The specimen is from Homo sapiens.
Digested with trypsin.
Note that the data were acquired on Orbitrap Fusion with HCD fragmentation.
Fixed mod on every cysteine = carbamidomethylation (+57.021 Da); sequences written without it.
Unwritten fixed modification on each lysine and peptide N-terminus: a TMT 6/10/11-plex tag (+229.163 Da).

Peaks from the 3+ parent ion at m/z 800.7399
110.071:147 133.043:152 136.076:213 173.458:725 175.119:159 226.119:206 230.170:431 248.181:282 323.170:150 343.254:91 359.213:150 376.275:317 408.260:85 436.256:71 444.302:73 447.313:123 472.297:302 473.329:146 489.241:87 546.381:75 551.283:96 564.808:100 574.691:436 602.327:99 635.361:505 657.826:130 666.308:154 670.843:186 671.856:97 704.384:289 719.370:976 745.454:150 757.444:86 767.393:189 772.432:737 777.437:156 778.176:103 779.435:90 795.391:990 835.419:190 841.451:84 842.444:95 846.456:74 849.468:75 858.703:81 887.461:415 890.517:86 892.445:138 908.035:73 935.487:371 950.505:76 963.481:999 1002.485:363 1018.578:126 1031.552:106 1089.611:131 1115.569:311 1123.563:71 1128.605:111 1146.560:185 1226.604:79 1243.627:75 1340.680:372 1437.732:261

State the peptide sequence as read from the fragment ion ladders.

From precursor m/z 800.7399 and charge 3+, the neutral mass comes to 2399.198 Da.

y series, read from the C-terminus, starting from water plus a proton (19.018):
y1 175.119: +156.101 = R
y 489.241: +314.122 = tentatively Q + W, order unknown
y 602.327: +113.086 = L/I
y 772.432: +170.105 = tentatively A + V, or G + L/I, order unknown
y 887.461: +115.029 = perhaps D
y 1002.485: +115.024 = D
y 1115.569: +113.084 = L/I
y 1243.627: +128.058 = Q
y 1340.680: +97.053 = P
y 1437.732: +97.052 = P
What is left from the last y ion to MH+: 962.47 = a stretch that the mass alone does not identify

In the b series, reading runs from the N-terminus and begins at a proton (1.007):
b1 359.213: +358.206 = E with the terminal +229.16
b2 472.297: +113.084 = L/I
b3 635.361: +163.064 = Y
b4 795.391: +160.030 = C(+57.02)
b5 892.445: +97.054 = P
b6 963.481: +71.036 = A

Result: ELYCPAPPQLD[115.029 Da][170.105 Da]L[314.122 Da]R, incomplete where a mass is shown. L stands for leucine or isoleucine, which have the same mass.

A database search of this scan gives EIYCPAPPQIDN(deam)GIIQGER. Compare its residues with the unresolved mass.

N(deam) weighs 115.027, for the gap of 115.029.
GI weighs 170.106, for the gap of 170.105.
QGE weighs 314.123, for the gap of 314.122.
Its calculated mass is 2399.199 Da, and the precursor gives 2399.198.

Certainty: 0.99
Peak labels: b6 = 963.48; b4 = 795.39; y13 2+ = 719.37; y7 = 772.43; b3 = 635.36; cleaved tag = 230.17; y8 = 887.46; y12 = 1340.68; a6 = 935.49; y9 = 1002.49; y10 = 1115.57; b2 = 472.30; y13 = 1437.73; immonium Y = 136.08; int. PQ = 226.12; a4 = 767.39; y12 2+ = 670.84; y1 = 175.12; int. PPQIDN(deam) = 666.31; immonium C(cam) = 133.04; b1 = 359.21; int. PPQ = 323.17; b5 = 892.45; y5 = 602.33; int. PPQID = 551.28; y4 = 489.24; y11-NH3 = 1226.60; y11 = 1243.63; a2 = 444.30; int. PPQI = 436.26